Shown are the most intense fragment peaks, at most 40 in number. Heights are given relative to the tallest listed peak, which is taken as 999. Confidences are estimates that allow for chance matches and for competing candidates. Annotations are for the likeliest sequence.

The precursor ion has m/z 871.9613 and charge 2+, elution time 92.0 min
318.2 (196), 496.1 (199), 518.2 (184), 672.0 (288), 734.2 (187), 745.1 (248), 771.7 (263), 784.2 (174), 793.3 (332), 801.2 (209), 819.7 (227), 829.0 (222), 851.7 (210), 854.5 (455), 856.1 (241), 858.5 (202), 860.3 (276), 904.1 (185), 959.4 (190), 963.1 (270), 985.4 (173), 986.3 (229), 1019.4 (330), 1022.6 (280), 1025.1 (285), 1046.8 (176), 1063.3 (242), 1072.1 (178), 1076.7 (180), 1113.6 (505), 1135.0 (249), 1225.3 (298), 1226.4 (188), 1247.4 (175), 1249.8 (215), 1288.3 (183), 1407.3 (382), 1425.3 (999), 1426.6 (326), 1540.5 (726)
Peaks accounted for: b13 at 1425.3, b14 at 1540.5, b11 at 1225.3, y8 at 860.3, y7 at 745.1, y9 at 959.4, b11 M+1 at 1226.4, y5 at 518.2, y12 at 1288.3, y10 at 1072.1, b7 at 784.2
Sequences that fit:
#1 VLELDTLVDNLSIDPS, probability 99%
Monoisotopic mass: 1741.8986 Da
Precursor error: +5.4 ppm
Intensity explained: 33%
Bond coverage: 8 of 15
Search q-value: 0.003
Species: Homo sapiens
Observed mass: 1741.908 Da
Cleavage: one end was not made by the enzyme
Order not fixed by the main ion series: V1-L4, D5-T6, N10-L11, S12-I13, P15-S16

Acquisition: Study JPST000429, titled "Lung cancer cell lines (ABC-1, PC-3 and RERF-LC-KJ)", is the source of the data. The sample originates from Homo sapiens. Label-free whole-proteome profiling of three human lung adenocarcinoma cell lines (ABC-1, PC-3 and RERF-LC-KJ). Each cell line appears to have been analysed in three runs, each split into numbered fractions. Recorded for this sample: strain: ABC-1; material: cells; health: lung adenocarcinoma. The digestion used trypsin. Which instrument and fragmentation? LTQ Orbitrap and CID. Fragment tolerance: 0.5 m/z.